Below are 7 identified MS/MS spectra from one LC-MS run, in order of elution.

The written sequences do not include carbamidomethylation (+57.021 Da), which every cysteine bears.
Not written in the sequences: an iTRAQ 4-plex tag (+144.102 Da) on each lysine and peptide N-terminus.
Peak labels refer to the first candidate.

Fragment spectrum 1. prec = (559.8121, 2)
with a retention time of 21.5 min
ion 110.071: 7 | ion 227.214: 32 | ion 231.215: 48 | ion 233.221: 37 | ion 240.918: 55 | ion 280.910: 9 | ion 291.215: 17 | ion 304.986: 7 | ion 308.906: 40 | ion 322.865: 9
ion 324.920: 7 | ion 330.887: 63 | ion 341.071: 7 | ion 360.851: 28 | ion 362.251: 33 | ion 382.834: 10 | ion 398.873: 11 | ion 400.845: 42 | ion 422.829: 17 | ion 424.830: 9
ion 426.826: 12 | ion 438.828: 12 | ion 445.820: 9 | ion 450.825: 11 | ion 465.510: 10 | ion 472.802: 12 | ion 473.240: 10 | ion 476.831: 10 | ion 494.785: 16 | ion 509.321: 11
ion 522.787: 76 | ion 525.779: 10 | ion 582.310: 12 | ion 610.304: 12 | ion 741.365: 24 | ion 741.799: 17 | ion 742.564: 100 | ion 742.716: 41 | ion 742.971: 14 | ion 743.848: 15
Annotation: [(291.215, "y1"), (362.251, "y2"), (509.321, "y3"), (473.240, "b4"), (610.304, "b5"), (582.310, "a5"), (110.071, "Imm-H")]
Peptide call: AEAGHFAK
Match probability: 0.90
Runners-up: nothing close
Theoretical neutral mass: 1117.6124 Da
From protein: Large ribosomal subunit protein uL3 (rplC, Q5F5S7)
Protein's organism: Neisseria gonorrhoeae

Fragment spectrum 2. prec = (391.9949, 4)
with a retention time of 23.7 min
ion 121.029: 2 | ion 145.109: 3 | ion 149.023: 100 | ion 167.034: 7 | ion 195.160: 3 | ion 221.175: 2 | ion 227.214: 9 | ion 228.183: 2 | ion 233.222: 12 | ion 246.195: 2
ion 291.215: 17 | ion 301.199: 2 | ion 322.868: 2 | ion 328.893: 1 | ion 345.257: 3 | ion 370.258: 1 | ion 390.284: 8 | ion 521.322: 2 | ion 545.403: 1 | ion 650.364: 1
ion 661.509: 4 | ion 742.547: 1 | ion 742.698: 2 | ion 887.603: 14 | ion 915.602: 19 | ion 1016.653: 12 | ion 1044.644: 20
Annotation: [(291.215, "y1"), (390.284, "y2"), (521.322, "y3"), (650.364, "y4"), (345.257, "b2 2+"), (915.602, "b4"), (1044.644, "b5"), (661.509, "a2"), (887.603, "a4"), (1016.653, "a5"), (145.109, "tag ion")]
Peptide call: KKPEEMVK
Match probability: 0.99
Runners-up: nothing close
Theoretical neutral mass: 1563.9506 Da

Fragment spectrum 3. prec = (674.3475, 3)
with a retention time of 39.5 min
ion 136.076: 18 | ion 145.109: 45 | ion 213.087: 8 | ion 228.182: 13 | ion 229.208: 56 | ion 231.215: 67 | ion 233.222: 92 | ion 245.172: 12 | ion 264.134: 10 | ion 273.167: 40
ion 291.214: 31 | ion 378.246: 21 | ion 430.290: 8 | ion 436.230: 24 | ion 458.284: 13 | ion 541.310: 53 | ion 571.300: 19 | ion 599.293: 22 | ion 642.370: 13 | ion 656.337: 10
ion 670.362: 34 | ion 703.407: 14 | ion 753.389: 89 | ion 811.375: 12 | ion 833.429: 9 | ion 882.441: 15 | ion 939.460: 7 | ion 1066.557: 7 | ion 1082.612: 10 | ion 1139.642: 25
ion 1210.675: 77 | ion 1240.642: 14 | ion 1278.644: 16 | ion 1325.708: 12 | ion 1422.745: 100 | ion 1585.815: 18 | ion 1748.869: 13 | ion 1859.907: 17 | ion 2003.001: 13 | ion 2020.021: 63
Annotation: [(291.214, "y1"), (378.246, "y2"), (541.310, "y3"), (656.337, "y4"), (753.389, "y5"), (1082.612, "y7"), (1210.675, "y9"), (1422.745, "y11"), (1585.815, "y12"), (1748.869, "y13"), (273.167, "b1"), (436.230, "b2"), (599.293, "b3"), (811.375, "b5"), (245.172, "a1"), (571.300, "a3"), (213.087, "int(PD)"), (458.284, "int(AGGK)"), (670.362, "int(PDAGGK)"), (136.076, "Imm-Y"), (145.109, "tag ion")]
Peptide call: QYYPDAGGKPDYSK
Match probability: 0.99
Runners-up: nothing close
Theoretical neutral mass: 2020.0267 Da
From protein: DNA topoisomerase (topB, D5K9K0)
Protein's organism: Neisseria gonorrhoeae

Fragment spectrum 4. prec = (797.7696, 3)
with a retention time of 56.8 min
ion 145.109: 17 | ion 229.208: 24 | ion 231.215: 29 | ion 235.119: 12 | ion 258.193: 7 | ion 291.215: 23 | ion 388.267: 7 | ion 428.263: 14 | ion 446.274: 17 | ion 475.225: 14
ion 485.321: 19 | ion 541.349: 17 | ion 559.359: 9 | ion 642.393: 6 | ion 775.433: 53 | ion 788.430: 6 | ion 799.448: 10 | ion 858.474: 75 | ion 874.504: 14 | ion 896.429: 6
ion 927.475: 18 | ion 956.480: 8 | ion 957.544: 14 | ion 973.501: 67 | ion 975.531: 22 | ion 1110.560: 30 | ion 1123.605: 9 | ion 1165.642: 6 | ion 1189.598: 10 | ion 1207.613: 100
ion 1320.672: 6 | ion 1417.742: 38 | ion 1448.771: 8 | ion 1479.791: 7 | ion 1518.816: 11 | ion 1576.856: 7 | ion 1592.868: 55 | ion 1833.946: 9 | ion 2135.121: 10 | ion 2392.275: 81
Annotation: [(291.215, "y1"), (388.267, "y2"), (485.321, "y3"), (858.474, "y6"), (258.193, "b1"), (446.274, "b3"), (559.359, "b4"), (775.433, "b6"), (874.504, "b7"), (1189.598, "y9-NH3"), (428.263, "b3-H2O"), (541.349, "b4-H2O"), (642.393, "b5-H2O"), (957.544, "b8-H2O"), (145.109, "tag ion")]
Peptide call: ITSITDVTPLPHNGCRPPK
Match probability: 0.99
Runners-up: nothing close
Theoretical neutral mass: 2390.2984 Da
From protein: Small ribosomal subunit protein uS11 (rpsK, Q5F5V0)
Protein's organism: Neisseria gonorrhoeae

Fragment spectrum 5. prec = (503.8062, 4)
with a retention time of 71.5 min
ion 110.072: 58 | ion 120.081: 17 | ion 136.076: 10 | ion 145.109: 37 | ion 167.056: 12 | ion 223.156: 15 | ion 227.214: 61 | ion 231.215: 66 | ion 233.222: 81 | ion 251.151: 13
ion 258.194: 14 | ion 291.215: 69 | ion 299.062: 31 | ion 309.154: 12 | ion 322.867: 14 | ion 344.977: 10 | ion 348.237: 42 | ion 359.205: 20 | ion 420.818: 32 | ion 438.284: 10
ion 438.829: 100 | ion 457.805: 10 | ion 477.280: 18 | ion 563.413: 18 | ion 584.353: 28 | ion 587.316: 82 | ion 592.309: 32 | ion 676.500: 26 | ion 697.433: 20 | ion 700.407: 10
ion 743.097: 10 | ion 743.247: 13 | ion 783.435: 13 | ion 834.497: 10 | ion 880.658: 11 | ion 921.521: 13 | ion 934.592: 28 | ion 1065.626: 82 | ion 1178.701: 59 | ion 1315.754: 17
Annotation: [(291.215, "y1"), (563.413, "y2"), (676.500, "y3"), (934.592, "y5"), (1065.626, "y6"), (1178.701, "y7"), (1315.754, "y8"), (258.194, "b1"), (584.353, "b4"), (697.433, "b5"), (834.497, "b6"), (438.284, "b3-H2O"), (110.072, "Imm-H"), (145.109, "tag ion")]
Peptide call: LPTQLHLMEEIKK
Match probability: 0.99
Runners-up: nothing close
Theoretical neutral mass: 2011.1865 Da

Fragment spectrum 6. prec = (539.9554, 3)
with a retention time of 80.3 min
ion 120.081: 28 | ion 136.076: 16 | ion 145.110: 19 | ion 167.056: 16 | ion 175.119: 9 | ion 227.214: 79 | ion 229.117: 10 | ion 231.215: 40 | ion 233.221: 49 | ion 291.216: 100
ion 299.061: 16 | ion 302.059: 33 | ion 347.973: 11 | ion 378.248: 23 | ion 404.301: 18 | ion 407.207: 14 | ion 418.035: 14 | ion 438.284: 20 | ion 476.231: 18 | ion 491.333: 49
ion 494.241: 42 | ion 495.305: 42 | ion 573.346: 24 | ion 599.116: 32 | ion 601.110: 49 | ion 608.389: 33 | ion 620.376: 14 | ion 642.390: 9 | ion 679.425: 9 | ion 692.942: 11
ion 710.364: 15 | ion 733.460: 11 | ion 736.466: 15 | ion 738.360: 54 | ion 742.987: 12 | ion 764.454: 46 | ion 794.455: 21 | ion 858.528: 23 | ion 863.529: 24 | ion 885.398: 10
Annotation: [(291.216, "y1"), (404.301, "y2"), (491.333, "y3"), (620.376, "y4"), (733.460, "y5"), (407.207, "b2"), (494.241, "b3"), (738.360, "b5"), (885.398, "b6"), (476.231, "b3-H2O"), (710.364, "a5"), (120.081, "Imm-F"), (145.110, "tag ion")]
Peptide call: FDSPFM(ox)LESLK
Match probability: 0.99
Runners-up: nothing close
Theoretical neutral mass: 1616.8364 Da

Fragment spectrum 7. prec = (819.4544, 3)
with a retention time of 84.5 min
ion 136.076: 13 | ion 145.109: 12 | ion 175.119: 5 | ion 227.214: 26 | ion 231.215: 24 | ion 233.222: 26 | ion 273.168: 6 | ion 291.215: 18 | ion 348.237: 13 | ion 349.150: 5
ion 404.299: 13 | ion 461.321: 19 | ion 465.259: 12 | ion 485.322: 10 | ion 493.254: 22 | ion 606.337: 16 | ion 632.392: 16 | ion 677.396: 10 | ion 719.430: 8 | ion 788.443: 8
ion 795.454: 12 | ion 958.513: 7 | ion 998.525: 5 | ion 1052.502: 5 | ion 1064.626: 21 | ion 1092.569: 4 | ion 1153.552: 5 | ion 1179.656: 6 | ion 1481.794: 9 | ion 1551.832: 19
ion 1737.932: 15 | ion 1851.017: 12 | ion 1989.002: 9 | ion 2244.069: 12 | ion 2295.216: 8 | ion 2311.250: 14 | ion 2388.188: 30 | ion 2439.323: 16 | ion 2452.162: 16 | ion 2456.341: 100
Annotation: [(291.215, "y1"), (348.237, "y2"), (461.321, "y3"), (677.396, "y5"), (1064.626, "y7"), (1179.656, "y8"), (1551.832, "y12"), (1737.932, "y14"), (1851.017, "y15"), (273.168, "b1"), (493.254, "b3"), (606.337, "b4"), (998.525, "b16 2+"), (788.443, "b6-H2O"), (465.259, "a3"), (2456.341, "precursor"), (136.076, "Imm-Y"), (145.109, "tag ion")]
Peptide call: QGYILSVAGLMDKDTDIGK
Match probability: 0.99
Runners-up: nothing close
Theoretical neutral mass: 2455.3358 Da

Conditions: Sampled organism(s): Neisseria gonorrhoeae. The sample: material: cells; medium: GC agar; time: 20 h growth; extract: whole-cell lysate, tryptic peptides; itraq channels: reference strain ATCC 49226 (114) and three cephalosporin-resistant clinical isolates (115, 116, 117). Protease used: trypsin. MS instrument: Q Exactive.